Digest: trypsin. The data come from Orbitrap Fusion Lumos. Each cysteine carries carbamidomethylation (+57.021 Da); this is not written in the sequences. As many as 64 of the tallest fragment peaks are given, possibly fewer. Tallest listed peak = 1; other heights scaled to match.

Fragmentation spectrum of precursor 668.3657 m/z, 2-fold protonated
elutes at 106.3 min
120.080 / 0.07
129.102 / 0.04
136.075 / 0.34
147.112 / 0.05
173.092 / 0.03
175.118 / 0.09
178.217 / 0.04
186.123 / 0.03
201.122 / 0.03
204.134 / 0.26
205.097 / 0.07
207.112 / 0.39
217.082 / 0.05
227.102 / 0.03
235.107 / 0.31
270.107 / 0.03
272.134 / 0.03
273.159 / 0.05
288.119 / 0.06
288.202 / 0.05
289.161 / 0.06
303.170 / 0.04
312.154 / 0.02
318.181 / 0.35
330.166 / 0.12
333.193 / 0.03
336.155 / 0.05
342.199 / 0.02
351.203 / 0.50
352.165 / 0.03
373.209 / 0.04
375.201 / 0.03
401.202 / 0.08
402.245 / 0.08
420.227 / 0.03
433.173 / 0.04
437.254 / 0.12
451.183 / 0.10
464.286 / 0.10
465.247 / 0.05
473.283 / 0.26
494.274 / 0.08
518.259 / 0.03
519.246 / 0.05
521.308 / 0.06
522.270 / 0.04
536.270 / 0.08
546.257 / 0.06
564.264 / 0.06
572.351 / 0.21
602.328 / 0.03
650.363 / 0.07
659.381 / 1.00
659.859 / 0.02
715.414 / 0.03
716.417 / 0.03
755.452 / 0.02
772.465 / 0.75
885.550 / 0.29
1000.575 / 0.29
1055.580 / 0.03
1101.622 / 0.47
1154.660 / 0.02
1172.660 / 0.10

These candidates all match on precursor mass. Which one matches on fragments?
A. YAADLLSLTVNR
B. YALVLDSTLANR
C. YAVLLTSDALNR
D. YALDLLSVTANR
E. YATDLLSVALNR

Final answer: E, YATDLLSVALNR.

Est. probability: 0.99
Fragment assignments: immonium Y 136.075 | int AT 173.092 | y_1+ 175.118 | int LS 201.122 | a_2+ 207.112 | int TD 217.082 | b_2+ 235.107 | int ATD-H2O 270.107 | y_2-NH3+ 272.134 | int ATD 288.119 | y_2+ 289.161 | int TDL-H2O 312.154 | int TDL 330.166 | b_3+ 336.155 | int DLL 342.199 | int ATDL 401.202 | y_3+ 402.245 | b_4-H2O+ 433.173 | b_4+ 451.183 | y_4+ 473.283 | a_5+ 536.270 | b_5-H2O+ 546.257 | b_5+ 564.264 | y_5+ 572.351 | y_6+ 659.381 | y_7+ 772.465 | y_8+ 885.550 | y_9+ 1000.575 | y_10+ 1101.622 | y_11-H2O+ 1154.660 | y_11+ 1172.660